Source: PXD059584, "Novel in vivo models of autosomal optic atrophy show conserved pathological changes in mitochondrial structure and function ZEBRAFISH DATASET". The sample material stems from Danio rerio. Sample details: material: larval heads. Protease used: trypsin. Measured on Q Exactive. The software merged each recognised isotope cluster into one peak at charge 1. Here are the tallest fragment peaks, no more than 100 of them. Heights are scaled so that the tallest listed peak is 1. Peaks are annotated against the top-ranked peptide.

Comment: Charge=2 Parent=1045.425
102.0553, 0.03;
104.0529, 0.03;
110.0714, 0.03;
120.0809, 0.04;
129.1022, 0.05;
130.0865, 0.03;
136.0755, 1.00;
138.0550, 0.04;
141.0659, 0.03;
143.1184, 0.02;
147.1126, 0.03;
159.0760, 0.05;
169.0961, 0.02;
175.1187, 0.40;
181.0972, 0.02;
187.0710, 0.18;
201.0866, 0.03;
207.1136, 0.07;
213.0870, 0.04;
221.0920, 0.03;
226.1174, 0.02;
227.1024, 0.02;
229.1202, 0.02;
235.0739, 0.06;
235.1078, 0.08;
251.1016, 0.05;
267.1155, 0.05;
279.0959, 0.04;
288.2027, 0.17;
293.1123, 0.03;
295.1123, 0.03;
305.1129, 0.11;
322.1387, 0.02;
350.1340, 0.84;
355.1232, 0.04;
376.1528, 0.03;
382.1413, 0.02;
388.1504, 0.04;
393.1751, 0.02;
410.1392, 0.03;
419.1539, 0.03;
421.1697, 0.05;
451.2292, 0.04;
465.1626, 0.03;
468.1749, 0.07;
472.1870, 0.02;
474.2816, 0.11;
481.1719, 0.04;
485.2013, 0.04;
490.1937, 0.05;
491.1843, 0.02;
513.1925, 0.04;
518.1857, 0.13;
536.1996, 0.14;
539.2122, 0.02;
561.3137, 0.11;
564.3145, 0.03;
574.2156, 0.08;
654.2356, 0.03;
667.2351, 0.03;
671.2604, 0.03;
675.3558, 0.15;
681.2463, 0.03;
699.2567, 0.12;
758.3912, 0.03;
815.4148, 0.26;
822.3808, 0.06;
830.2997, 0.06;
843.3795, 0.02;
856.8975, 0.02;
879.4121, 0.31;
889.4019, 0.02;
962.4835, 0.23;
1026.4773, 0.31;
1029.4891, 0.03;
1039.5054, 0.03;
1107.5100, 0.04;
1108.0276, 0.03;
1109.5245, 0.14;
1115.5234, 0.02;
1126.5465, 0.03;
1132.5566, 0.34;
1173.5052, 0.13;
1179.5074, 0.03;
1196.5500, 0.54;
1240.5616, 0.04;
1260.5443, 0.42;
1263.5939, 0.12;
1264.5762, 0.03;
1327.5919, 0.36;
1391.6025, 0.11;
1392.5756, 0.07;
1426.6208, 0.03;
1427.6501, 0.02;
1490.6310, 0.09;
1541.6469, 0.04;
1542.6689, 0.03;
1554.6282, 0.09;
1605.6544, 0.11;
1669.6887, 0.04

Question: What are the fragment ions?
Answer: y1 175.1187 | y2 288.2027 | y3 474.2816 | y4 561.3137 | y5 675.3558 | y6 822.3808 | y7 879.4121 | y8 1026.4773 | y9 1173.5052 | y10 1260.5443 | y11 1391.6025 | y12 1554.6282 | y13 1669.6887 | b2 187.0710 | b3 350.1340 | b4 421.1697 | b5 536.1996 | b6 699.2567 | b7 830.2997 | y6-CH4SO 758.3912 | y7-CH4SO 815.4148 | y8-CH4SO 962.4835 | y9-CH4SO 1109.5245 | y10-CH4SO 1196.5500 | y11-CH4SO 1327.5919 | b5-H2O 518.1857 | b6-H2O 681.2463 | a2 159.0760 | a3 322.1387 | a4 393.1751 | int YA-CO 207.1136 | int SM[Oxidation] 235.0739 | int YA 235.1078 | int DY-CO 251.1016 | int YM-CO 267.1155 | int DY 279.0959 | int EY 293.1123 | int YM 295.1123 | int YMS 382.1413 | int DYM 410.1392 | int ADYM 481.1719 | immonium E 102.0553 | immonium M 104.0529 | immonium F 120.0809 | immonium Y 136.0755

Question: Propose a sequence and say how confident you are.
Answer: GEYADYMSM[Oxidation]FGM[Oxidation]NSWIR
Certainty: confident

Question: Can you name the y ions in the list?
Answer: y1, y2, y3, y4, y5, y6, y7, y8, y9, y10, y11, y12 and y13.

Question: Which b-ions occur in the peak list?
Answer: b2, b3, b4, b5, b6 and b7.